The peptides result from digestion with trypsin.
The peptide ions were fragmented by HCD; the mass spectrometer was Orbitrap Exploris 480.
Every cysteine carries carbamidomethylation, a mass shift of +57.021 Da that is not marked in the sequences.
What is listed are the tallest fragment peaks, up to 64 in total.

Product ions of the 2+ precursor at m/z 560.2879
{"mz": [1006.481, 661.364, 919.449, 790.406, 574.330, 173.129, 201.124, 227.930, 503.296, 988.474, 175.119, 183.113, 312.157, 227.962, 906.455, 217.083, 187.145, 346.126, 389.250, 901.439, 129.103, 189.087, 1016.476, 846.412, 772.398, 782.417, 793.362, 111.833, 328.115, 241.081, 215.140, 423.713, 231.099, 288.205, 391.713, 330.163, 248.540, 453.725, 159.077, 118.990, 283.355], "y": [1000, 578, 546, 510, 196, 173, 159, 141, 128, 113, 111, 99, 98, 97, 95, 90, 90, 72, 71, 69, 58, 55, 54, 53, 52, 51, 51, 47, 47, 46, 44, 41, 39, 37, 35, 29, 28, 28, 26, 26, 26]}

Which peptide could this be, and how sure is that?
{"ISEESANTLR": "high, 99%"}

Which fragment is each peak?
159.077 internal SA
173.129 a2+
175.119 y1+
183.113 b2-H2O+
187.145 internal TL-CO
189.087 internal SE-CO
201.124 b2+
215.140 internal TL
217.083 internal SE
288.205 y2+
312.157 b3-H2O+
328.115 internal SEE-H2O
330.163 b3+
346.126 internal SEE
389.250 y3+
503.296 y4+
574.330 y5+
661.364 y6+
772.398 y7-H2O+
790.406 y7+
901.439 y8-H2O+
919.449 y8+
988.474 y9-H2O+
1006.481 y9+

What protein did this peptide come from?
Delta(3)-Delta(2)-enoyl-CoA isomerase (Eci2, G5C8W8, Heterocephalus glaber), residues 180 to 189.